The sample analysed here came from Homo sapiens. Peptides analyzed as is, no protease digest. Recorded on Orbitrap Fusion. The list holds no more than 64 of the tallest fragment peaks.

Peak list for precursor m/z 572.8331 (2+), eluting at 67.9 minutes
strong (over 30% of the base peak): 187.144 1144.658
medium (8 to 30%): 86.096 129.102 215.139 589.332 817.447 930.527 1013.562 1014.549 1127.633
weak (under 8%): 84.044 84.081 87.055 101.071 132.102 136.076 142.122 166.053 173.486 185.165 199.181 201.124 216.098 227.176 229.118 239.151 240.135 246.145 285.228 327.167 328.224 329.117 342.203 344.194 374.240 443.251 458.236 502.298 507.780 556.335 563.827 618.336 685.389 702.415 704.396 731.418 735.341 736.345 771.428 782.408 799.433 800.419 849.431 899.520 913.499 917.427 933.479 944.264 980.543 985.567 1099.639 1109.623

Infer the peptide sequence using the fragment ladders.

Precursor: m/z 572.8331; charge: 2+; neutral mass: 1143.652 Da.

Here is the y series, read from the C-terminus and starting from water plus a proton (19.018):
y1 132.102: +113.084 = L/I
y2 246.145: +114.043 = N
y3 374.240: +128.095 = K
y4 502.298: +128.058 = Q
y5 589.332: +87.034 = S
y6 702.415: +113.083 = L/I
y7 817.447: +115.032 = D
y8 930.527: +113.080 = L/I
Intact peptide (MH+) less the final y ion: 214.13 = perhaps L/I + T (order unknown)

b ions, from the N-terminus, starting at a proton (1.007):
b2 215.139: +214.132 = perhaps L/I + T (order unknown)
b3 328.224: +113.085 = L/I
b4 443.251: +115.027 = D
b5 556.335: +113.084 = L/I
b7 771.428: +215.093 = perhaps N + T, or Q + S (order unknown)
b8 899.520: +128.092 = K
b9 1013.562: +114.042 = N
The whole peptide (MH+ - H2O) lies 113.09 above the last b ion, matching L/I

Combined: (214.132 Da)LDLSQKNL. These steps give only the mass of each gap. Leu and Ile weigh the same, so both are written L.

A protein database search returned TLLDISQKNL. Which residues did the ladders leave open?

Gap 214.132 -> TL (214.132)
Whole peptide: calculated 1143.650 Da, measured 1143.652.

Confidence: 99%
Annotation:
- immonium Q-NH3, 84.044
- immonium K-NH3, 84.081
- immonium L/I, 86.096
- immonium N, 87.055
- immonium Q, 101.071
- y1, 132.102
- a2, 187.144
- int. LL-CO, 199.181
- int. IS, 201.124
- b2, 215.139
- int. SQ, 216.098
- int. LL, 227.176
- y2-NH3, 229.118
- y2, 246.145
- b3, 328.224
- int. LLD, 342.203
- int. SQK, 344.194
- y3, 374.240
- b4, 443.251
- int. SQKN, 458.236
- y4, 502.298
- b5, 556.335
- precursor-H2O(2+), 563.827
- y5, 589.332
- y6-NH3, 685.389
- y6, 702.415
- b7, 771.428
- y7-H2O, 799.433
- y7-NH3, 800.419
- y7, 817.447
- b8, 899.520
- y8-NH3, 913.499
- y8, 930.527
- a9, 985.567
- b9, 1013.562
- precursor, 1144.658